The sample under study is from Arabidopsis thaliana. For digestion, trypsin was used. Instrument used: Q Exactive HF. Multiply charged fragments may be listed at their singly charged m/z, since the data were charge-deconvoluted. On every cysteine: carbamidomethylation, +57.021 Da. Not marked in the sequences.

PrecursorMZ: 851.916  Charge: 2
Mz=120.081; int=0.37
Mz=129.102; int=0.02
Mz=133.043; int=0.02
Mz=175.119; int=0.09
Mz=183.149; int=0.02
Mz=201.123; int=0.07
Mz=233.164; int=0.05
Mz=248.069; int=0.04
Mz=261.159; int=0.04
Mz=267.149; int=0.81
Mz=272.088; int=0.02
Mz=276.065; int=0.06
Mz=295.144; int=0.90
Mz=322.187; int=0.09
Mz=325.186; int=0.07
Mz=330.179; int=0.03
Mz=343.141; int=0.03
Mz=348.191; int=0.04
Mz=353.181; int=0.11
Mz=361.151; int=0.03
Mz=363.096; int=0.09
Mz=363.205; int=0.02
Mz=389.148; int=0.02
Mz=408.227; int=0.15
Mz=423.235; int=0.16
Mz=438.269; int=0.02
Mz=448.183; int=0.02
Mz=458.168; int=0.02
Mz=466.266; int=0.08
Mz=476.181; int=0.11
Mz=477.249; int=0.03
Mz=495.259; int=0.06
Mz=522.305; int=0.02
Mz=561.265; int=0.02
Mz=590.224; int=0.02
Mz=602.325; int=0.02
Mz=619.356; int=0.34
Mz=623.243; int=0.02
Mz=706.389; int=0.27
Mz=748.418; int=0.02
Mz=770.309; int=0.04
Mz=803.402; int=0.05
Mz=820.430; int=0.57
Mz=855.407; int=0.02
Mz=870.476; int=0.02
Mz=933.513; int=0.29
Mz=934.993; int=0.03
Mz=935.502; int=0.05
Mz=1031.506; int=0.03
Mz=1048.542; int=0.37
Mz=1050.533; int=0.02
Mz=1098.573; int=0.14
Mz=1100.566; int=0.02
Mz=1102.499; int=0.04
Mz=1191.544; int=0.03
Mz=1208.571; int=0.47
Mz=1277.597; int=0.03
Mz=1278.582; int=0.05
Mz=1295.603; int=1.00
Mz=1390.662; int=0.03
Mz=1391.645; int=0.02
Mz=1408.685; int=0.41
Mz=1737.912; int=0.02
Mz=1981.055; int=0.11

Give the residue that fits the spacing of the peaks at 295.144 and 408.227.
A gap of 113.083 fits leucine or isoleucine (L/I), residue mass 113.084.

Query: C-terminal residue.
Residue: arginine (R).

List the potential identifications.
  FFLSCDINSPVTFR - 0.99

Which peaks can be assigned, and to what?
175.12 y1+, 322.19 y2+, 423.24 y3+, 522.31 y4+, 619.36 y5+, 706.39 y6+, 820.43 y7+, 933.51 y8+, 1048.54 y9+, 1208.57 y10+, 1295.60 y11+, 1408.69 y12+, 295.14 b2+, 408.23 b3+, 495.26 b4+, 770.31 b6+, 602.33 y5-NH3+, 803.40 y7-NH3+, 1031.51 y9-NH3+, 1191.54 y10-NH3+, 1277.60 y11-H2O+, 1278.58 y11-NH3+, 477.25 b4-H2O+, 267.15 a2+, 201.12 int LS, 233.16 int FL-CO, 248.07 int SC, 261.16 int FL, 276.07 int CD, 330.18 int FLS-H2O, 343.14 int LSC-H2O, 348.19 int FLS, 361.15 int LSC, 363.10 int SCD, 389.15 int CDI, 476.18 int LSCD, 120.08 imm F, 133.04 imm C(cam)

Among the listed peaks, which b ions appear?
b2, b3, b4 and b6.

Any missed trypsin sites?
Missed cleavages: none.